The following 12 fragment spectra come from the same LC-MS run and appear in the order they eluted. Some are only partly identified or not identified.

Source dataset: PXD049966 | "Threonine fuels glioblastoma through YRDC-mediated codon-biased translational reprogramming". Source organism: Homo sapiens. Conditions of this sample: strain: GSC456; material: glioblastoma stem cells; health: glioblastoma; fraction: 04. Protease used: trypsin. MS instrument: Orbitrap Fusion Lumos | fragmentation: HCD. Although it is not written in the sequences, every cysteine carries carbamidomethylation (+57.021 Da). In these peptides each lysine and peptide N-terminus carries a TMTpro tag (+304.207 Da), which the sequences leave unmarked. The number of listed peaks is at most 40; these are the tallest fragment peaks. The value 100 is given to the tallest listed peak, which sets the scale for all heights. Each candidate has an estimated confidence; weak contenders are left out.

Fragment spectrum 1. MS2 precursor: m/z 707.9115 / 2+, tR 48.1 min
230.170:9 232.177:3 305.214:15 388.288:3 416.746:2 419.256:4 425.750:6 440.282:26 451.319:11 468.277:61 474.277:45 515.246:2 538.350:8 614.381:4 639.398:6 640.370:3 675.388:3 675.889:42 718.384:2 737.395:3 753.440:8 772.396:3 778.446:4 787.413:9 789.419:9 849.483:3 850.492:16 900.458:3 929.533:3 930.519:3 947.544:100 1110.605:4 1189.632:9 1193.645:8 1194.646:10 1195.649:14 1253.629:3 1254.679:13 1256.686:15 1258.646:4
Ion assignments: 451.319: y1 +K; 538.350: y2 +S; 639.398: y3 +T; 753.440: y4 +N; 850.492: y5 +P; 425.750: y5²⁺; 947.544: y6 +P; 474.277: y6²⁺; 468.277: b1 +Y; 416.746: y5-H2O²⁺; 929.533: y6-H2O; 930.519: y6-NH3; 440.282: a1; 305.214: cleaved tag
Sequence: YPPNTSK
Probability: 0.99
Mods: only the fixed ones
Formula: C52[13C]14H105N11[15N]4O18
Mass error: -2.0 ppm
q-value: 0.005
Protein's organism: Homo sapiens
Residues whose order the peaks leave open: none

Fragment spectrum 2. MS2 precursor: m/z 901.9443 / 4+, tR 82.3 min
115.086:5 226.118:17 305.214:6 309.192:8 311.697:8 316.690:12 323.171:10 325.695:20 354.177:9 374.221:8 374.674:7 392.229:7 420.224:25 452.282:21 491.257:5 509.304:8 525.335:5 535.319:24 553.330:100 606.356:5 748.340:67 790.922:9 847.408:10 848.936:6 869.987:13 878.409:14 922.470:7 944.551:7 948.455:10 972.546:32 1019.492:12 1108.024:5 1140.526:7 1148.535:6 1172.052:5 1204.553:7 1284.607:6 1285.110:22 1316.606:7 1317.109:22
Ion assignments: 491.257: y5; 748.340: y7 +PC; 374.674: y7²⁺; 847.408: y8 +V; 948.455: y9 +T; 1019.492: y10 +A; 1148.535: y11 +E; 790.922: y12²⁺ +K; 1316.606: y20²⁺; 452.282: b1 +F; 553.330: b2 +T; 972.546: b6; 1284.607: y20-CH4SO²⁺; 535.319: b2-H2O; 525.335: a2; 944.551: a6; 226.118: internal PQ; 323.171: internal PPQ; 354.177: internal QPQ; 420.224: internal PPPQ; 305.214: cleaved tag; 1285.110: y20-CH4SO²⁺ iso1; 1317.109: y20²⁺ iso1
Sequence: FTPPPQPQQCM(+15.99)EFDKEATVPCSATGR selected as M+1
Probability: 0.85
Mods: oxidation on M11
Formula: C143[13C]14H245N37[15N]4O49S3
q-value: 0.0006
Protein's organism: Homo sapiens
Residues whose order the peaks leave open: P3-Q6, P7-D14, P20-C21, S22-R26

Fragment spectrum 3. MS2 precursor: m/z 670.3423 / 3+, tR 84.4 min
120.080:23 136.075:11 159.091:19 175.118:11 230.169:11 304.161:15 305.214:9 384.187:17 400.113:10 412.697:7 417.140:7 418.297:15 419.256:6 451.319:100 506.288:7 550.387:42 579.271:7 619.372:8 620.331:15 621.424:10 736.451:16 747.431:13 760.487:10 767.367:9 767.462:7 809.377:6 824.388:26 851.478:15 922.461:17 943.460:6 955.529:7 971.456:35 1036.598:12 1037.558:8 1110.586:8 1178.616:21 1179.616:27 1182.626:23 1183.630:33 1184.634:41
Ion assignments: 451.319: y1 +K; 550.387: y2 +V; 621.424: y3 +A; 736.451: y4 +D; 851.478: y5 +D; 1037.558: y6 +W; 1184.634: y7 +F; 419.256: b1 +N; 506.288: b2 +S; 620.331: b3 +N; 767.367: b4 +M(+15.99); 824.388: b5 +G; 971.456: b6 +F; 943.460: a6; 417.140: internal WDD; 120.080: imm(F); 159.091: imm(W); 305.214: cleaved tag
Sequence: NSNM(+15.99)GFWDDAVK selected as M+1
Probability: 0.99
Mods: oxidation on M4
Formula: C76[13C]14H136N18[15N]4O27S
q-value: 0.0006
Protein's organism: Homo sapiens
Residues whose order the peaks leave open: none

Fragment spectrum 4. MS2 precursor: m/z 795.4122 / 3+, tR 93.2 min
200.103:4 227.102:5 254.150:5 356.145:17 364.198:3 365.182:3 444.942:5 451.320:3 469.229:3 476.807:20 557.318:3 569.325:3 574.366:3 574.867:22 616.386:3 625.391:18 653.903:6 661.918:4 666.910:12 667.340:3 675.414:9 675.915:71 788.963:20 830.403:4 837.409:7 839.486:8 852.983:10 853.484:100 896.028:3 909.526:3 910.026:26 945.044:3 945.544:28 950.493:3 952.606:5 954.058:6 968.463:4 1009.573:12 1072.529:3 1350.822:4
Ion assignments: 451.320: y1 +K; 968.463: b6
Sequence: TFDANDLYQGQNFNK selected as M+1
Probability: 0.60

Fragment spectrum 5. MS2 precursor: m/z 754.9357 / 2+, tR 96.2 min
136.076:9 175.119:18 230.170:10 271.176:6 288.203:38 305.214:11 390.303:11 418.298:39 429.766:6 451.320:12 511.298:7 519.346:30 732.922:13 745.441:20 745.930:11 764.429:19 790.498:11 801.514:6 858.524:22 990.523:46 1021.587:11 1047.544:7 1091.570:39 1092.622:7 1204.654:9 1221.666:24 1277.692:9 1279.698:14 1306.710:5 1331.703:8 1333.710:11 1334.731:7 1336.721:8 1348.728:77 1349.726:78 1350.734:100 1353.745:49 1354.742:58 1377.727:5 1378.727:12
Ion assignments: 175.119: y1 +R; 288.203: y2 +L; 764.429: y6; 990.523: y8 +PE; 1091.570: y9 +T; 418.298: b1 +L; 519.346: b2 +T; 745.441: b4 +PE; 858.524: b5 +L; 1021.587: b6 +Y; 1092.622: b7 +A; 1221.666: b8 +E; 271.176: y2-NH3; 390.303: a1; 745.930: precursor-H2O²⁺; 136.076: imm(Y); 305.214: cleaved tag
Sequence: LTPELYAELR
Probability: 0.99
Mods: only the fixed ones
Formula: C63[13C]7H114N14[15N]2O20
Mass error: -0.2 ppm
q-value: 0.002
Protein's organism: Homo sapiens
Residues whose order the peaks leave open: P3-E4

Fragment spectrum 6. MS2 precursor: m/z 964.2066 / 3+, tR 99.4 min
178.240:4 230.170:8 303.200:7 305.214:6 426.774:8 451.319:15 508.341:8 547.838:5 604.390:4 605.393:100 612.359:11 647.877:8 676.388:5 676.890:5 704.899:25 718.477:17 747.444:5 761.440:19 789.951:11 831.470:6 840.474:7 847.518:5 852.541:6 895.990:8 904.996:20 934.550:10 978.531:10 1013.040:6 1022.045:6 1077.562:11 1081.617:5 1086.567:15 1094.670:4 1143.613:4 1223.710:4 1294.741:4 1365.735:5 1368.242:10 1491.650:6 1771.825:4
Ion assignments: 451.319: y1 +K; 508.341: y2 +G; 605.393: y3 +P; 303.200: y3²⁺; 718.477: y4 +L; 847.518: y5 +E; 934.550: y6 +S; 1081.617: y7 +F; 852.541: b2 +KD; 426.774: b2²⁺; 1094.670: b4 +LE; 547.838: b4²⁺; 1223.710: b5 +E; 612.359: b5²⁺; 1294.741: b6 +A; 647.877: b6²⁺; 676.388: b7²⁺ +G; 704.899: b8²⁺ +G; 761.440: b9²⁺ +L; 789.951: b10²⁺ +G; 840.474: b11²⁺ +T; 904.996: b12²⁺ +E; 978.531: b13²⁺ +F; 1022.045: b14²⁺ +S; 1086.567: b15²⁺ +E; 831.470: b11-H2O²⁺; 895.990: b12-H2O²⁺; 1013.040: b14-H2O²⁺; 1077.562: b15-H2O²⁺; 305.214: cleaved tag; 676.890: b7²⁺ iso1
Sequence: KDLEEAGGLGTEFSELPGK selected as M+1
Probability: 0.99
Mods: only the fixed ones
Formula: C110[13C]21H212N24[15N]6O41
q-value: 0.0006
Protein's organism: Homo sapiens
Residues whose order the peaks leave open: K1-D2, L3-E4

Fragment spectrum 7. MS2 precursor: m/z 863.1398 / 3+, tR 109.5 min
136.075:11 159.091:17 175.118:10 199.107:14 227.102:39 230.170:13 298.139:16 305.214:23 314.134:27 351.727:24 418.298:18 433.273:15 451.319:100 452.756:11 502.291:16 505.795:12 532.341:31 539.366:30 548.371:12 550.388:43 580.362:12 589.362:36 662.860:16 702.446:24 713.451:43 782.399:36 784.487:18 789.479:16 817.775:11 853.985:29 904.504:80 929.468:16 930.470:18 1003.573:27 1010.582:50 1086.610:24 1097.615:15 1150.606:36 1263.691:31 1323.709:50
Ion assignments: 451.319: y1 +K; 550.388: y2 +V; 713.451: y3 +Y; 784.487: y4 +A; 1010.582: y6 +PE; 505.795: y6²⁺; 1097.615: y7 +S; 1323.709: y9 +PE; 433.273: b2 +GA; 532.341: b3 +V; 589.362: b4 +G; 702.446: b5 +L; 789.479: b6 +S; 904.504: b7 +D; 1003.573: b8 +V; 1150.606: b9 +M(+15.99); 1263.691: b10 +I; 1086.610: b9-CH4SO; 199.107: internal PE-CO; 227.102: internal PE; 298.139: internal PEA; 314.134: internal PES; 136.075: imm(Y); 305.214: cleaved tag
Sequence: GAVGLSDVM(+15.99)IPESPEAYVK selected as M+1
Probability: 0.99
Mods: oxidation on M9
Formula: C103[13C]14H190N22[15N]4O36S
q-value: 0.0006
Residues whose order the peaks leave open: G1-A2, P11-E12, P14-E15

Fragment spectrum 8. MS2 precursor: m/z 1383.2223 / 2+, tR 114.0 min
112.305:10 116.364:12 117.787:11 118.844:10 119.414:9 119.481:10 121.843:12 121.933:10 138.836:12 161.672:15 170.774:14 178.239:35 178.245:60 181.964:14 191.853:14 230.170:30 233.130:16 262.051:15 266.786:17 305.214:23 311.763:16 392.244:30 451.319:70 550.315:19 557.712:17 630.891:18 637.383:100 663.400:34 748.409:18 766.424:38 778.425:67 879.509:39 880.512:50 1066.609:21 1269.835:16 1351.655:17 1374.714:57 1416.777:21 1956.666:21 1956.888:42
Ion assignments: 451.319: y1 +K; 637.383: y3 +GE; 766.424: y4 +E; 879.509: y5 +L; 392.244: b1 +S; 550.315: b3 +AS; 663.400: b4 +L; 778.425: b5 +D; 748.409: y4-H2O; 305.214: cleaved tag; 880.512: y5 iso1
Sequence: SASLDNGGCALTTFSVLEGEK selected as M+1
Probability: 0.85
Mods: only the fixed ones
Formula: C106[13C]14H196N26[15N]4O41S
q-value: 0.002
Protein's organism: Homo sapiens
Residues whose order the peaks leave open: A2-S3, N6-V16, G19-E20

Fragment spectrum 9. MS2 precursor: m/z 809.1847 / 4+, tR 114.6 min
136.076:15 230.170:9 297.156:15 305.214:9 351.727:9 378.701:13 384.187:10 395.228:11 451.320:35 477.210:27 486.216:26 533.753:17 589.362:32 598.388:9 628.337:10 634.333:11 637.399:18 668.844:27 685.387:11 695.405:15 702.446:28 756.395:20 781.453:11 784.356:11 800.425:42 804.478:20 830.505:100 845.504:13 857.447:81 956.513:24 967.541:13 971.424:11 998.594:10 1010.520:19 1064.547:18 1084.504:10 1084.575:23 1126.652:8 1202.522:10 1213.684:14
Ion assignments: 800.425: y7; 857.447: y8 +G; 956.513: y9 +V; 1084.575: y11 +GA; 1010.520: y20²⁺; 589.362: b4; 702.446: b5 +L; 830.505: b6 +Q; 998.594: b8 +PA; 1126.652: b9 +Q; 1213.684: b10 +S; 634.333: y13-NH3²⁺; 297.156: internal QPA; 384.187: internal PAQS; 395.228: internal SPPL; 305.214: cleaved tag
Sequence: GLGGLQPAQSPPLSPEDSLGAVGPASLEQR selected as M+1
Probability: 0.90
Mods: only the fixed ones
Formula: C134[13C]7H231N37[15N]2O47
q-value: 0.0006
Protein's organism: Homo sapiens
Residues whose order the peaks leave open: G1-G4, P7-A8, P11-L19, G20-A21, P24-R30

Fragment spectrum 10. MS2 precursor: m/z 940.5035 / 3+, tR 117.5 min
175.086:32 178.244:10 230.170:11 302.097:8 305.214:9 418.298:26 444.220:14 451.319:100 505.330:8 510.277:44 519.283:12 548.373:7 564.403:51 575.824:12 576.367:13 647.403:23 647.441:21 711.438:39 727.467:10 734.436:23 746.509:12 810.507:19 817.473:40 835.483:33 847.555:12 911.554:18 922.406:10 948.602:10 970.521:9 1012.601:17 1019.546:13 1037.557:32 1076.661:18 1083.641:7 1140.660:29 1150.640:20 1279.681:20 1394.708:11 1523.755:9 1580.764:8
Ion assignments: 451.319: y1 +K; 564.403: y2 +L; 711.438: y3 +M(+15.99); 810.507: y4 +V; 911.554: y5 +T; 1012.601: y6 +T; 1083.641: y7 +A; 1140.660: y8 +G; 418.298: b1 +L; 505.330: b2 +S; 576.367: b3 +A; 647.403: b4 +A; 734.436: b5 +S; 835.483: b6 +T; 1037.557: b7 +W(+15.99); 1150.640: b8 +L; 1279.681: b9 +E; 1394.708: b10 +D; 1523.755: b11 +E; 1580.764: b12 +G; 647.441: y3-CH4SO; 746.509: y4-CH4SO; 847.555: y5-CH4SO; 948.602: y6-CH4SO; 1076.661: y8-CH4SO; 817.473: b6-H2O; 1019.546: b7-H2O; 548.373: a3; 302.097: internal DEG; 305.214: cleaved tag
Sequence: LSAASTW(+15.99)LEDEGVGATTVM(+15.99)LK
Probability: 0.90
Mods: oxidation on W7 and oxidation on M19
Formula: C111[13C]14H205N25[15N]4O41S
Mass error: -1.2 ppm
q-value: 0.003
Protein's organism: Homo sapiens
Residues whose order the peaks leave open: none

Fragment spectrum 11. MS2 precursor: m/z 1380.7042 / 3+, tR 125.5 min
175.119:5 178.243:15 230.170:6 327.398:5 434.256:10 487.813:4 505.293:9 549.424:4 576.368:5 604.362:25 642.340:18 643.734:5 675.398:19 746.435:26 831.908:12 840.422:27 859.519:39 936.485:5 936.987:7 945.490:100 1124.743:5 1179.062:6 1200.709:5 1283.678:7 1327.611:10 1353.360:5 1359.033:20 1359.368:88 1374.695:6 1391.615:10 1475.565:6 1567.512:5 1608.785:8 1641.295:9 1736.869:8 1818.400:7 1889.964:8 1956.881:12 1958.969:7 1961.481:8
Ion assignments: 175.119: y1 +R; 1283.678: y10; 642.340: y10²⁺; 840.422: y14²⁺; 1889.964: y16 +PL; 945.490: y16²⁺; 434.256: b1 +E; 505.293: b2 +A; 604.362: b3 +V; 675.398: b4 +A; 746.435: b5 +A; 859.519: b6 +L; 831.908: y14-NH3²⁺; 936.485: y16-H2O²⁺; 576.368: a3; 1359.033: precursor-CH4SO³⁺; 1374.695: precursor-NH3³⁺; 936.987: y16-H2O²⁺ iso1; 1359.368: precursor-CH4SO³⁺ iso1
Sequence: EAVAALPPDVTTQSVM(+15.99)GFDPLPPSDTIYSYVRPER selected as M+1
Probability: 0.85
Mods: oxidation on M16
Formula: C179[13C]7H289N43[15N]2O59S
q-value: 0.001
Protein's organism: Homo sapiens
Residues whose order the peaks leave open: P7-D19, P20-L21, P22-D25, T26-E34

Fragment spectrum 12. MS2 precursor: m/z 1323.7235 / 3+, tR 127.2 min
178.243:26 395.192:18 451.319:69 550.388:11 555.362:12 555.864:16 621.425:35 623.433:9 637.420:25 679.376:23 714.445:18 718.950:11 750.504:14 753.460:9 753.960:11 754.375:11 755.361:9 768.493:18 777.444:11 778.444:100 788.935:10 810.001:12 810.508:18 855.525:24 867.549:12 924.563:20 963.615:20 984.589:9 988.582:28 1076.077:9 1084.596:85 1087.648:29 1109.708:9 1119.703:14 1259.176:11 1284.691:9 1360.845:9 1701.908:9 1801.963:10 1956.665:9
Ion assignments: 451.319: y1 +K; 550.388: y2 +V; 637.420: y3 +S; 750.504: y4 +I; 963.615: y6 +NV; 1119.703: y8 +GV; 1360.845: y10 +LQ; 1084.596: y18²⁺; 679.376: b3 +M(+15.99)NI; 778.444: b4 +V; 988.582: b6 +PI; 1087.648: b7 +V; 1801.963: b14; 1076.077: y18-NH3²⁺; 714.445: b4-CH4SO; 395.192: internal PPAE
Sequence: M(+15.99)NIVPIVNTN(+0.98)DAVVPPAEPNSDLQGVNVISVK
Probability: 0.45
Also possible: M(+15.99)NIVPIVN(+0.98)TNDAVVPPAEPNSDLQGVNVISVK - 0.25; M(+15.99)NIVPIVNTNDAVVPPAEPNSDLQGVNVISVK selected as M+1 - 0.20
Either deamidation, or the instrument picked a heavier isotope.
Protein's organism: Homo sapiens